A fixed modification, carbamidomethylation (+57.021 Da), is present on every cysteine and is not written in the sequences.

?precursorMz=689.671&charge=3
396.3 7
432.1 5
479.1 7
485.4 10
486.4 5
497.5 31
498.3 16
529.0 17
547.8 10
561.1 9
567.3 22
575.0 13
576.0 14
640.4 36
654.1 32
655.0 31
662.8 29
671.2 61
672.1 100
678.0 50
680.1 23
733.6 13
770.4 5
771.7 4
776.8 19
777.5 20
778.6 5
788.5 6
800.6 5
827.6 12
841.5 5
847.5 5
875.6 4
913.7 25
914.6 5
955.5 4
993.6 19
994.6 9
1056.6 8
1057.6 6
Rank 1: QLGN[Deamidated]TSSVANTPSEIPDAHK
Estimated probability: 0.75
Lower-ranked matches: something else, 0.25
Observed mass: 2065.991 Da
Ions assigned:
396.3	b4-H2O
497.5	y9^2+
529.0	b11-H2O^2+
547.8	y10^2+
567.3	y5
640.4	y12^2+
733.6	y14^2+
770.4	b8-H2O
776.8	y15^2+
788.5	b8
827.6	y16^2+
841.5	b9-H2O
913.7	y18^2+
955.5	b10-H2O
993.6	y9
994.6	y9 M+1
1056.6	b11-H2O
1057.6	b11-H2O M+1

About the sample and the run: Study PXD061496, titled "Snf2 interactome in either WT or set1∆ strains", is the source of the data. The origin of the sample is Saccharomyces cerevisiae. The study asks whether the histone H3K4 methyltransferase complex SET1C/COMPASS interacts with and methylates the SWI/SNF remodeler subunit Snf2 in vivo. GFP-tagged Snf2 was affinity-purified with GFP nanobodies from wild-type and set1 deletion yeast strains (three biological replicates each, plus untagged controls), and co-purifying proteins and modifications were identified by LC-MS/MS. The digestion used trypsin. Spectra from Orbitrap Fusion. MS2 resolution: low (0.5 m/z tolerance).